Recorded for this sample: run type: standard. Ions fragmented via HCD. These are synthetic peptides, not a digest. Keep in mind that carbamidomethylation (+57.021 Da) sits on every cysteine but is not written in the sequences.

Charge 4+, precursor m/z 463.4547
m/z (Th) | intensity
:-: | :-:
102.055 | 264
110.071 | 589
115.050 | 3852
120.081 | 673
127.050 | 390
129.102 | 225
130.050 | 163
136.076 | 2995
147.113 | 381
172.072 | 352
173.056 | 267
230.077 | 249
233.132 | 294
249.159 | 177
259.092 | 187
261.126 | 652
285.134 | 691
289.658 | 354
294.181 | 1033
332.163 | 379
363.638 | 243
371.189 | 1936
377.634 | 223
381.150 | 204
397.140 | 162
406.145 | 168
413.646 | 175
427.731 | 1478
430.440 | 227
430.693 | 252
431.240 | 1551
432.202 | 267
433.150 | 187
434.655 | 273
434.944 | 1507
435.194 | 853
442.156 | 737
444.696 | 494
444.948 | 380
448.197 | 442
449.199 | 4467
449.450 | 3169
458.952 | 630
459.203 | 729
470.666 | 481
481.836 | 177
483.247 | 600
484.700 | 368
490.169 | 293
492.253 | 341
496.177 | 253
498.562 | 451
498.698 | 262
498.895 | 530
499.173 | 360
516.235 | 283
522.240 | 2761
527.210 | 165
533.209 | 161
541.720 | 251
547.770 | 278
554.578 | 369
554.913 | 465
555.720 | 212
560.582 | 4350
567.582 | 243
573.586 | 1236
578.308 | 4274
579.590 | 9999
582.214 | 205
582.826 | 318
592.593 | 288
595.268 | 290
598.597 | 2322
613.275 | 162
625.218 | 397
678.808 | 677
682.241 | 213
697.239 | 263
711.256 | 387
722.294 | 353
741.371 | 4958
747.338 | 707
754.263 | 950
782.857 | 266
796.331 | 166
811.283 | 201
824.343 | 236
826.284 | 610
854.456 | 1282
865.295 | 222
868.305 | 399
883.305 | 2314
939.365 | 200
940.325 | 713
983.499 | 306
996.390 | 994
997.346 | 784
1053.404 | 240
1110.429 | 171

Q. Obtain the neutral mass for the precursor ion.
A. 1849.790 Da, where the mass equals 4 times (m/z − 1.00728).

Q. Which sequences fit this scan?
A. GGGDAHDEEELYFHFK
Conf.: secure
Other possibilities: none close

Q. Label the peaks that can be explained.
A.
ion	m/z
y1	147.113
y2	294.181
y3	431.240
y4	578.308
y4 2+	289.658
y5	741.371
y5 2+	371.189
y6	854.456
y6 2+	427.731
y7	983.499
y7 2+	492.253
y10 2+	678.808
y11 2+	747.338
y11 3+	498.562
y12 2+	782.857
y12 3+	522.240
y13 3+	560.582
y14 3+	579.590
y14 4+	434.944
y15 3+	598.597
y15 4+	449.199
b2	115.050
b3	172.072
b9	868.305
b9 2+	434.655
b10	997.346
b10 2+	499.173
b11	1110.429
b11 2+	555.720
y1-H2O	129.102
y7-H2O 2+	483.247
y8-H2O 2+	547.770
b10-H2O 2+	490.169
precursor-H2O 4+	458.952
precursor-NH3 4+	459.203
GD internal	173.056
GGD internal	230.077
EE internal	259.092
FH internal	285.134
GDAH internal	381.150
FHF internal	432.202
YFH internal	448.197
YFHF internal	595.268
imm E	102.055
imm H	110.071
imm F	120.081
imm Y	136.076
y14 4+ 13C	435.194
y15 4+ 13C	449.450
y11 3+ 13C	498.895